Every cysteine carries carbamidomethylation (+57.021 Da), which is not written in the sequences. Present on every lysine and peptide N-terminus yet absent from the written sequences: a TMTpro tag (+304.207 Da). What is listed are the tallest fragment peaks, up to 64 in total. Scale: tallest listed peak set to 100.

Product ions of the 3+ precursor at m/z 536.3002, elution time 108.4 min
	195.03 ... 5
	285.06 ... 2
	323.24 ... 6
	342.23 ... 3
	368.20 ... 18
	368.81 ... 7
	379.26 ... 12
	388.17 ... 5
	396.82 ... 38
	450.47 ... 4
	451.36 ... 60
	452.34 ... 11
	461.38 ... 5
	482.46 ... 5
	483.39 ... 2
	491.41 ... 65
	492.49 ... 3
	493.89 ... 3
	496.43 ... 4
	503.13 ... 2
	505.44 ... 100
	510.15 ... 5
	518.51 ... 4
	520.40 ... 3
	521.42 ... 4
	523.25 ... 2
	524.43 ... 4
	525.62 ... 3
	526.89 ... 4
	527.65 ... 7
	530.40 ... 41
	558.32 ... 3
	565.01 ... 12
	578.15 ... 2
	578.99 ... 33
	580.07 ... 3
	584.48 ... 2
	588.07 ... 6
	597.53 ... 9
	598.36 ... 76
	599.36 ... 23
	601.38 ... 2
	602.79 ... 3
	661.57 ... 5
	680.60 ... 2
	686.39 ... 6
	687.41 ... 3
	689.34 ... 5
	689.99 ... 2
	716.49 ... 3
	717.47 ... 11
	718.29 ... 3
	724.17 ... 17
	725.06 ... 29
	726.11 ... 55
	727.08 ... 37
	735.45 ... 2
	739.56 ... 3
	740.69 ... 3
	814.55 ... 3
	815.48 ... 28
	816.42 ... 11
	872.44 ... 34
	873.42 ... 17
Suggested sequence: SFFEGHFK
Certainty: 98%
Mods: only the fixed ones
Monoisotopic mass: 1605.8801 Da
Precursor mass error: -0.8 ppm
Explained intensity: 58%
Protein match: Gem-associated protein 4 (GEMIN4, P57678)
Protein's organism: Homo sapiens
Order taken from the database: S1-F3
Marked peaks: 451.36 [y1]; 598.36 [y2]; 735.45 [y3]; 368.20 [y3++]; 396.82 [y4++]; 461.38 [y5++]; 686.39 [b3]; 815.48 [b4]; 872.44 [b5]; 505.44 [b6++]; 578.99 [b7++]; 717.47 [y3-H2O]; 530.40 [precursor-H2O+++]; 452.34 [y1 isotope]; 599.36 [y2 isotope]; 687.41 [b3 isotope]; 718.29 [y3-H2O isotope]; 816.42 [b4 isotope]; 873.42 [b5 isotope]

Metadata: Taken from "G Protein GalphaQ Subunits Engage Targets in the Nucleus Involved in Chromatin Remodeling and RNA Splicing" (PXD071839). Sample: Homo sapiens. Conditions of this sample: strain: HEK293A; material: cells; extract: streptavidin pulldown of biotinylated proteins; multiplexed conditions: Galphaq(Q209L)-TurboID, Galphaq(wild type)-TurboID, TurboID-CaaX control. The digesting enzyme was trypsin. Fragmentation by CID; spectra measured on Orbitrap Fusion. Fragment tolerance: 0.5 m/z.